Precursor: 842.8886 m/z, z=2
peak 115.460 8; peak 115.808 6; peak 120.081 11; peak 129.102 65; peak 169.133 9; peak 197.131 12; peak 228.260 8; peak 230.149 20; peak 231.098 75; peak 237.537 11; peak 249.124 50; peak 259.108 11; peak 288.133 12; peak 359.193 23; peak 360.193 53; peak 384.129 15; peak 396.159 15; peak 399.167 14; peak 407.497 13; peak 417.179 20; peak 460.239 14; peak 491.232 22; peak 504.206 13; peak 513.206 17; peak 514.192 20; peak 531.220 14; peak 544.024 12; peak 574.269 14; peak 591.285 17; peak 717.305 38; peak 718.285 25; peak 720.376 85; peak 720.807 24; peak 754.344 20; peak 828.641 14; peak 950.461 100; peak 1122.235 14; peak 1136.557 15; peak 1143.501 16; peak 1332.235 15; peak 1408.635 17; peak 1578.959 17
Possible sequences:
#1 EFGTNWPVYMTKPD - 99%
Theoretical neutral mass: 1683.7603 Da | Precursor mass error: +1.4 ppm | Cleavages seen: 8 of 13 | Source protein: Cytidine deaminase (CDA, P32320) | Position in protein: 108-121
Identified fragments: 950.46: y8, 720.38: int. PVYMTK, 231.10: y2, 360.19: int. PVY, 249.12: a2, 717.31: b6-H2O, 718.29: b6-NH3, 359.19: y3, 491.23: int. PVYM, 230.15: int. TK, 417.18: b4-H2O, 754.34: y6, 1408.64: y12, 591.29: y5, 396.16: int. YMT, 1136.56: y9, 460.24: y4, 531.22: b5-H2O, 197.13: int. PV, 120.08: immonium F, 259.11: b2-H2O, 169.13: int. PV-CO

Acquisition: Taxon: Homo sapiens. MS2 fragmentation method: HCD.